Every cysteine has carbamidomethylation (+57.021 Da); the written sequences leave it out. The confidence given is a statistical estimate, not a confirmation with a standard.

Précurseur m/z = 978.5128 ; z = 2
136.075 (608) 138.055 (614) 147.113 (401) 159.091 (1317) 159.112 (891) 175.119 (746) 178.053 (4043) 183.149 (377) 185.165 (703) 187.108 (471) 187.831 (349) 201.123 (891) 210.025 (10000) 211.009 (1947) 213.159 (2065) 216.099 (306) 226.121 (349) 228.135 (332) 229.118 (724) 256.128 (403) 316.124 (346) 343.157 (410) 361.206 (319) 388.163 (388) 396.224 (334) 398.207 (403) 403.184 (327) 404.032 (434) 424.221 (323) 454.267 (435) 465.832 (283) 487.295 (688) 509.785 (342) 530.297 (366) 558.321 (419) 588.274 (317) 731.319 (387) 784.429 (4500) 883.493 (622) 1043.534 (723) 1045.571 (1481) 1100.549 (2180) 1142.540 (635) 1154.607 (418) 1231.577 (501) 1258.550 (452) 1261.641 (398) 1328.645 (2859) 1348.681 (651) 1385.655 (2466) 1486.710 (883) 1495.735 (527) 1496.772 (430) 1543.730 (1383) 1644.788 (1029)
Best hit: VLVTGTGPMGCVPAELAQR
Certainty: probable, 90%
Mass error: +7.3 ppm
Intensity explained: 39%
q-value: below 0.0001
Observed mass: 1955.011 Da
Order not shown by the fragments: V1-L2, P13-E15, L16-Q18
Annotated peaks:
  175.119 y1
  185.165 a2
  213.159 b2
  216.099 GTG internal
  256.128 TGP internal
  487.295 y4
  784.429 y7
  883.493 y8
  1043.534 y9
  1100.549 y10
  1231.577 y11
  1328.645 y12
  1385.655 y13
  1486.710 y14
  1543.730 y15
  1644.788 y16

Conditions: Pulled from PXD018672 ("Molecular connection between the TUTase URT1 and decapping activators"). Derived from Arabidopsis thaliana. Enzyme used for proteolysis: trypsin.